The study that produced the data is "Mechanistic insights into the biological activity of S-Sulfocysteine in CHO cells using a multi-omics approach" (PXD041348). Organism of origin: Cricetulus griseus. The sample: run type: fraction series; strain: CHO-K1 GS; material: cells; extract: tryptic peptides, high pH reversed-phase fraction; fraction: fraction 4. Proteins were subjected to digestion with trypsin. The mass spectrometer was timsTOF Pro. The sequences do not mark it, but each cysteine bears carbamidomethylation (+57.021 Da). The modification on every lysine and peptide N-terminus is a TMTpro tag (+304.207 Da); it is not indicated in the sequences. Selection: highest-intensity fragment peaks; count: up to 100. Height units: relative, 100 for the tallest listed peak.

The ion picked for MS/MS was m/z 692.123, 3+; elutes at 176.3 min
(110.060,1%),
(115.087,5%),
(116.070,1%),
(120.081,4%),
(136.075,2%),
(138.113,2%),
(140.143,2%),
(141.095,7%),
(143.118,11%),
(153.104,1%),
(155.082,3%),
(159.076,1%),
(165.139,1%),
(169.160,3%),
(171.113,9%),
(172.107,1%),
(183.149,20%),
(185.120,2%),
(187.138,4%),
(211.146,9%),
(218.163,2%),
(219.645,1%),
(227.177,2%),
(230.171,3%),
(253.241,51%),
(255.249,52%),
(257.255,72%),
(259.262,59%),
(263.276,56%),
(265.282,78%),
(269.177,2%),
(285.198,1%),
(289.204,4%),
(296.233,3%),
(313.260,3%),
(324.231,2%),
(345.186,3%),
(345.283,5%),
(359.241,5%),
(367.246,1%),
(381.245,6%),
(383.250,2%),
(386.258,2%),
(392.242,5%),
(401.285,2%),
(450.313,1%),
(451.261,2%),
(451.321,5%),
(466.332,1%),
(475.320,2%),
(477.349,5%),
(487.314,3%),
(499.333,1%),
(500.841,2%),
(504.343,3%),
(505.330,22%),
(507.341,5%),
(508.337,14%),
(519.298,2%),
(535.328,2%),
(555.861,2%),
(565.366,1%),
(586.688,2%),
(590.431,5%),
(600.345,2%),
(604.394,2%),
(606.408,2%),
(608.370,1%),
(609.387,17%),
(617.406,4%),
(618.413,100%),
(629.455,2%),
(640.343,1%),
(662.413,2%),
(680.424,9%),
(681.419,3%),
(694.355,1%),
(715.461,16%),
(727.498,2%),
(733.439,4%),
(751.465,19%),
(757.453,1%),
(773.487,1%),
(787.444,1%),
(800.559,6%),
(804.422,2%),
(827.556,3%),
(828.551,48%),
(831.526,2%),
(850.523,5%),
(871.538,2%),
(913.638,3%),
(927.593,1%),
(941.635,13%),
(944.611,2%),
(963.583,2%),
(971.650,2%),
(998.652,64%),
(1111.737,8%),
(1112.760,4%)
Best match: SLIPLLGLLVAATGK
Reliability: 99%
Matched intensity: 38%
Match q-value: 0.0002
Residues whose order the peaks leave open: none
Assigned peaks:
  392.24 b1
  451.32 y1
  487.31 b2-H2O
  505.33 b2
  508.34 y2
  609.39 y3
  618.41 b3
  662.41 y4-H2O
  680.42 y4
  715.46 b4
  733.44 y5-H2O
  751.47 y5
  800.56 a5
  828.55 b5
  850.52 y6
  913.64 a6
  941.64 b6
  998.65 b7
  1111.74 b8